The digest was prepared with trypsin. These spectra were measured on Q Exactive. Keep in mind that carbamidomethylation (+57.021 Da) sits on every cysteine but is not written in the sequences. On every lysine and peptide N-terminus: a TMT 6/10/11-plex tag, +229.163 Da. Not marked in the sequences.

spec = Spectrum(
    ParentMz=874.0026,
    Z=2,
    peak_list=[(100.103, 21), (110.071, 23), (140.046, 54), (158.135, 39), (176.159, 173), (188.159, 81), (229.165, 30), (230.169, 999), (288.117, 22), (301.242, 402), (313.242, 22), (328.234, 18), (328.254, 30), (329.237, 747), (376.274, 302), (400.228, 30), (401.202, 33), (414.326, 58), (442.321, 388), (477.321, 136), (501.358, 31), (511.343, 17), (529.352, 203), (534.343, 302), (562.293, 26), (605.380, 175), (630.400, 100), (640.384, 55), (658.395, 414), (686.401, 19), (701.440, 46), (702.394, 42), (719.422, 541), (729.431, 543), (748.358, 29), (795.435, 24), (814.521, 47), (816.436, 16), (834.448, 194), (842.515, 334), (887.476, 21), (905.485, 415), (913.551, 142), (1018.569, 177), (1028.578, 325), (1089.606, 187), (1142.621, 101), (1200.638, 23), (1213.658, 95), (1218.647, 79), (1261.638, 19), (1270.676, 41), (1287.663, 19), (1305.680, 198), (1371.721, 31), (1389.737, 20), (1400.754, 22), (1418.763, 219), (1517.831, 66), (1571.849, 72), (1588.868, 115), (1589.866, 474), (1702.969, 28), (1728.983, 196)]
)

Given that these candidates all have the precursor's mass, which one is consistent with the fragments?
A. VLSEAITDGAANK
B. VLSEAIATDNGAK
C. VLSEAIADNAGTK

It's C: VLSEAIADNAGTK.

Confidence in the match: very strong, 99%
Ions assigned:
230.169  whole tag
288.117  internal-SEA
301.242  a1
329.237  b1
376.274  y1
401.202  internal-LSEA
414.326  a2
442.321  b2
477.321  y2
501.358  a3
511.343  b3-H2O
529.352  b3
534.343  y3
605.380  y4
630.400  a4
640.384  b4-H2O
658.395  b4
701.440  a5
702.394  y5-NH3
719.422  y5
729.431  b5
814.521  a6
816.436  y6-H2O
834.448  y6
842.515  b6
887.476  y7-H2O
905.485  y7
913.551  b7
1018.569  y8
1028.578  b8
1089.606  y9
1142.621  b9
1200.638  y10-H2O
1213.658  b10
1218.647  y10
1270.676  b11
1287.663  y11-H2O
1305.680  y11
1371.721  b12
1400.754  y12-H2O
1418.763  y12